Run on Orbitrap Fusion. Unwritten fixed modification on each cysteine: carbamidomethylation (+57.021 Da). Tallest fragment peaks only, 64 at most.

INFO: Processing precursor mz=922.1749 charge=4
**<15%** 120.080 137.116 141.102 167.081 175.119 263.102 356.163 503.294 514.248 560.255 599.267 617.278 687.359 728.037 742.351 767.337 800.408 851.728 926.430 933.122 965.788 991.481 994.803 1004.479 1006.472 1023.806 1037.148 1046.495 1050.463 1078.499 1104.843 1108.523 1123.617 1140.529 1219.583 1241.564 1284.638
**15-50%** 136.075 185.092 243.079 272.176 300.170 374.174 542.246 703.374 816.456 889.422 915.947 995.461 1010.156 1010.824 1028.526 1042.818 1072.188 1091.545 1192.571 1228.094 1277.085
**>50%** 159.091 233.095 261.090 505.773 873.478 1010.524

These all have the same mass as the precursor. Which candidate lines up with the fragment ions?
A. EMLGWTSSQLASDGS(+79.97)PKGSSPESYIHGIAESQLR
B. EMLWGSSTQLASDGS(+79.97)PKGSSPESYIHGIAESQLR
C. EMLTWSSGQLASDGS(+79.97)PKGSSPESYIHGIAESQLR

Candidate B. b and y ions that find a matching peak: 22 for A, 25 for B and 20 for C.

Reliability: highly likely, 95%
Fragment ions:
  261.090 b2
  873.478 y8
  159.091 Imm-W
  233.095 a2
  505.773 y9++
  1028.526 y19++
  703.374 y6
  374.174 b3
  889.422 y25+++
  1042.818 y30+++
  185.092 internal-SP
  1192.571 y23-H3PO4++
  300.170 internal-LW
  915.947 y17++
  816.456 y7
  1228.094 y24-H3PO4++
  243.079 b2-H2O
  272.176 internal-LW-CO
  136.075 Imm-Y
  1277.085 y24++
  1091.545 y21-H3PO4++
  542.246 b4-H2O
  1241.564 y23++
  1123.617 y10
  503.294 y4
  1140.529 y21++
  1104.843 y31+++
  356.163 b3-H2O
  851.728 y24+++
  994.803 y28+++
  560.255 b4
  167.081 internal-SP-H2O
  800.408 y14++
  687.359 y12++
  175.119 y1
  1284.638 y25-H3PO4++
  1023.806 y29+++
  965.788 y27+++
  617.278 b5
  599.267 b5-H2O